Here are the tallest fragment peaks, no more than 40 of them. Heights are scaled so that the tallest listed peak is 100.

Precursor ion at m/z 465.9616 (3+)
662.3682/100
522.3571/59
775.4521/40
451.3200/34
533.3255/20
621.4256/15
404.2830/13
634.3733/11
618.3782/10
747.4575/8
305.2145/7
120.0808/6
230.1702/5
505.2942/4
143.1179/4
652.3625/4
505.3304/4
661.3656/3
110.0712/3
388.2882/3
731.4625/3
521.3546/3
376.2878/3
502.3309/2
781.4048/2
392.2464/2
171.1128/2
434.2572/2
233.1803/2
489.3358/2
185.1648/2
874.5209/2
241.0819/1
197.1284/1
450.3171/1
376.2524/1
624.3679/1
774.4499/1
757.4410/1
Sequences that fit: {"[TMTpro]-VEEIVAK[TMTpro]": 0.60, "[TMTpro]-VEELVAK[TMTpro]": 0.40}
Mass alone cannot separate the I and L versions.
Measured neutral mass: 1394.863 Da
Ions assigned for the first candidate: 143.12 -> internal-VA-CO; 171.11 -> internal-VA; 305.21 -> cleaved tag; 376.29 -> a1; 404.28 -> b1; 451.32 -> y1; 505.33 -> a2; 522.36 -> y2; 533.33 -> b2; 621.43 -> y3; 634.37 -> a3; 662.37 -> b3; 747.46 -> a4; 757.44 -> b4-H2O; 775.45 -> b4; 874.52 -> b5

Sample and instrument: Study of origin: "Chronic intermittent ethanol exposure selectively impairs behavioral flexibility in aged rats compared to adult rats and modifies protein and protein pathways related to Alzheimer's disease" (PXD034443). Biological source: Rattus norvegicus. Sample conditions: material: hippocampus; time: young adult (8 weeks old at start); tmt mix: ethanol gavage and water gavage rats; fraction: 1. The enzyme used for digestion was trypsin. Data acquired on Q Exactive HF.